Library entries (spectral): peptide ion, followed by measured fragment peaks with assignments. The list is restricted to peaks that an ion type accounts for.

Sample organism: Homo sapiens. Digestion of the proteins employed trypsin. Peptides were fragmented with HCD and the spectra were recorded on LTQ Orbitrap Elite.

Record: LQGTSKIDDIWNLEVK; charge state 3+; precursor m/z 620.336
(129.1021, 999) y1-H2O
(130.0858, 219) y1-NH3
(147.1125, 424) y1
(159.0915, 788) immonium W
(216.1338, 456) SK internal
(225.1227, 288) b2-NH3
(242.1491, 514) b2
(246.1805, 607) y2
(488.3026, 274) y4
(602.3435, 625) y5
(686.8668, 146) y11^2+
(730.4072, 178) y12^2+
(788.4249, 660) y6
(800.9068, 326) y14-NH3^2+
(809.4211, 370) y14^2+
(864.9315, 241) y15-NH3^2+
(958.4931, 171) b9
(1131.5731, 372) y9
(1244.6416, 570) y10
Confidence in the match: firm